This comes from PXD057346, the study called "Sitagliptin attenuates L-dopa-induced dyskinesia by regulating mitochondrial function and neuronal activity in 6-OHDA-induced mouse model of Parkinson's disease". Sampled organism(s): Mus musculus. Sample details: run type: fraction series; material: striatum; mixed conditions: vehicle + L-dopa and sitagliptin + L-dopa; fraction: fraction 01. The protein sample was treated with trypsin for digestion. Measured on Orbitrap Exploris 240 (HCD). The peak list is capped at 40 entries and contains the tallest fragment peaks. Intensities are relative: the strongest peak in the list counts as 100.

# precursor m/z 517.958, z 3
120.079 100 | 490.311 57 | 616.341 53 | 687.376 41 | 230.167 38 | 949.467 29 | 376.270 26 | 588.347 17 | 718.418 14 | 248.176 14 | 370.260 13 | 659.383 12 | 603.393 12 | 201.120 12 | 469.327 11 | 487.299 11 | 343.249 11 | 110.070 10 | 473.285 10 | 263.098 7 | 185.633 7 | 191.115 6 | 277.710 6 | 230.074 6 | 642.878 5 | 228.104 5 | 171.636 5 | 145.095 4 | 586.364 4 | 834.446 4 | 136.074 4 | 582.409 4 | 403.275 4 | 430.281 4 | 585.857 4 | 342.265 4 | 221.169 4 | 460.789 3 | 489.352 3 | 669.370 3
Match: [TMT6plex]-LSGEAFDINK[TMT6plex]
Est. probability: 99%
Modified residues: a TMT 6/10/11-plex tag on the N-terminus and a TMT 6/10/11-plex tag on K10
Formula: C64[13C]8H116N14[15N]2O21
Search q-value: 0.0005
Source protein: Gem-associated protein 5 (Gemin5, Q8BX17)
Location: 515-524
Measured neutral mass: 1550.852 Da
Stretches of unproven order: none
Peak labels:
Imm-F: 120.08
whole tag: 230.17
internal-FD: 263.10
b_1: 343.25
y_1: 376.27
b_2: 430.28
y_2-NH3: 473.29
b_3: 487.30
y_2: 490.31
y_3-NH3: 586.36
a_4: 588.35
y_3: 603.39
b_4: 616.34
a_5: 659.38
b_5-H2O: 669.37
b_5: 687.38
y_4: 718.42
b_6: 834.45
b_7: 949.47